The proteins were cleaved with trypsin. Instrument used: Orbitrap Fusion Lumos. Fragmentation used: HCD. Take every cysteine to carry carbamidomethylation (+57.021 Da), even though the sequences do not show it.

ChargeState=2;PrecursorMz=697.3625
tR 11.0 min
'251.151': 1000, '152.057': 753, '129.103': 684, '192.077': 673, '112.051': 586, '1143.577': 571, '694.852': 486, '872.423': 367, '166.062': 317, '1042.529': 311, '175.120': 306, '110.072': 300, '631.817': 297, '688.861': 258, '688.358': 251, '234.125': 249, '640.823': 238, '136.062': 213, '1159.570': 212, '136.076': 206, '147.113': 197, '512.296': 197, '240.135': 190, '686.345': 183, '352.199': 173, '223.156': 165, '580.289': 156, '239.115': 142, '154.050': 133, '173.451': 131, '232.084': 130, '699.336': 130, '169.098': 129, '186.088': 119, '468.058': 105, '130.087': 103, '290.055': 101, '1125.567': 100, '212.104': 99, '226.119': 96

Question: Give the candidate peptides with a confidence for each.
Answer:
1) IHTGIGTSDSHIR [99%]

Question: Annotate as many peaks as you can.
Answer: 175.120 -> y_1+ | 512.296 -> y_4+ | 872.423 -> y_8+ | 1042.529 -> y_10+ | 1143.577 -> y_11+ | 640.823 -> y_12++ | 251.151 -> b_2+ | 352.199 -> b_3+ | 1125.567 -> y_11-H2O+ | 631.817 -> y_12-H2O++ | 223.156 -> a_2+ | 688.358 -> p-H2O++ | 239.115 -> internal HT | 110.072 -> imm H | 688.861 -> p-H2O++ 13C

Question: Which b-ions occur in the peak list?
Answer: b2 and b3.